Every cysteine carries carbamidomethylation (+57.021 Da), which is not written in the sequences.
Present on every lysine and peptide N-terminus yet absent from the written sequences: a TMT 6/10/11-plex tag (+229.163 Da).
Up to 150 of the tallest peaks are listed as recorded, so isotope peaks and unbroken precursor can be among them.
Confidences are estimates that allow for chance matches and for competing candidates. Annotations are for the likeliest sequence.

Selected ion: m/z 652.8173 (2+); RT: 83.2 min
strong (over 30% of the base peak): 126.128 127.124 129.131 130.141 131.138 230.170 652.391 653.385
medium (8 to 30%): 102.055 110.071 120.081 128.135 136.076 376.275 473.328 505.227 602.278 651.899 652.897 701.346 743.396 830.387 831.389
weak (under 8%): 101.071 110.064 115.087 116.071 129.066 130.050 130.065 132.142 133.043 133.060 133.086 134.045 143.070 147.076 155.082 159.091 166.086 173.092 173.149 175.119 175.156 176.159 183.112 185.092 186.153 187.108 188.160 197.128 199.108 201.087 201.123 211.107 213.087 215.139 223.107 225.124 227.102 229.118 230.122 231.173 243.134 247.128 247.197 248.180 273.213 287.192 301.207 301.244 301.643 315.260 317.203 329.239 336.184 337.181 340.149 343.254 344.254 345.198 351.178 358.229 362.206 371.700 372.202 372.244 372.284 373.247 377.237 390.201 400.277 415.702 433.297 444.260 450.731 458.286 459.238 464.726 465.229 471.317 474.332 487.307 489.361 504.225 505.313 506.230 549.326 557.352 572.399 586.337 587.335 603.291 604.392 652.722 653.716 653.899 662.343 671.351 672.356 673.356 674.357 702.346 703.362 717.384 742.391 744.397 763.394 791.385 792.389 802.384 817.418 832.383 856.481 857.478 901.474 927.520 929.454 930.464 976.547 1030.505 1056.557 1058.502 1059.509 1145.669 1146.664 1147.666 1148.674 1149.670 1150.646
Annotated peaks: y1 = 134.045, y2 = 247.128, b1 = 390.201, b2 = 505.227, b3 = 602.278, b4 = 701.346, b5 = 830.387, b6 = 929.454, b7 = 1058.502, y2-H2O = 229.118, a1 = 362.206, a4 = 673.356, a7 = 1030.505, imm E = 102.055, imm C(cam) = 133.043, intact tag = 230.170, tag reporter = 126.128, tag reporter = 127.124, tag reporter = 128.135, tag reporter = 129.131, tag reporter = 130.141, tag reporter = 131.138, tag reporter isotope = 132.142, y2-H2O isotope = 230.122, intact tag isotope = 231.173, b2 isotope = 506.230, a4 isotope = 674.357, b4 isotope = 702.346, b5 isotope = 831.389, b6 isotope = 930.464, b7 isotope = 1059.509
Best match: CDPVEVELD (0.99)
Mods: only the fixed ones
Formula: C52[13C]4H90N11[15N]O21S
Share of listed intensity explained: 53%
Bond coverage: 8 of 8
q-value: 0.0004
Measured neutral mass: 1303.620 Da

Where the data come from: The material is from Equus caballus. Experimental condition: material: saliva; mixed conditions: acute abdominal disease and healthy horses with pooled internal standard. Protein cleavage by trypsin. The data come from Q Exactive Plus.